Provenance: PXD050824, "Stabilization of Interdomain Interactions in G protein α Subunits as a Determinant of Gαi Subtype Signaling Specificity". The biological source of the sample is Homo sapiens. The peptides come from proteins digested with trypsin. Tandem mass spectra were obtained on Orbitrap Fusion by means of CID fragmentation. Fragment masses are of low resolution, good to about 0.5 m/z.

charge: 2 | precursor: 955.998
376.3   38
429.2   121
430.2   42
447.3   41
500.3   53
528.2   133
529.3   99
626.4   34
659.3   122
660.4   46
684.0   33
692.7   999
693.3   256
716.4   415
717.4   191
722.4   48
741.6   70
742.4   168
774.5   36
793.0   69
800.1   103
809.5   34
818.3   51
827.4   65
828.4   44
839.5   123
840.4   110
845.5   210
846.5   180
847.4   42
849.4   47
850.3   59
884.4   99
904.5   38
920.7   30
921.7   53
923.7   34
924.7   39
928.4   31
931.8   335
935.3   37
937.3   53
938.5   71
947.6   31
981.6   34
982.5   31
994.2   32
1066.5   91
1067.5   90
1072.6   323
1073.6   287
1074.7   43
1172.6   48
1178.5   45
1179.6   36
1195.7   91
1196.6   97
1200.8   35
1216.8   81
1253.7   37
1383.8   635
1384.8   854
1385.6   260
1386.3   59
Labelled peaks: 692.7 y11^2, 1383.8 y11, 716.4 y5, 1072.6 y8, 845.5 y6, 717.4 y5 13C, 528.2 b5, 839.5 b8, 659.3 y4, 429.2 b4, 1195.7 b11, 1066.5 b10, 827.4 y6-18, 500.3 a5, 722.4 b7-18, 660.4 y4 13C, 1178.5 b11-17, 430.2 b4 13C, 447.3 y2, 376.3 y1, 1179.6 b11-17 13C
Candidate peptides:
- VDVDVPDVNIEGPDAK(tmt) (99%)
Elemental formula: C80[13C]4H136N19[15N]O30
Monoisotopic mass: 1909.9836 Da
Matched intensity: 48%
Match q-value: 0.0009
Source protein: Neuroblast differentiation-associated protein AHNAK (AHNAK, Q09666)
Species: Homo sapiens
Neutral mass: 1909.981 Da
Order not shown by the fragments: V1-D4, P6-V8, N9-I10, P13-D14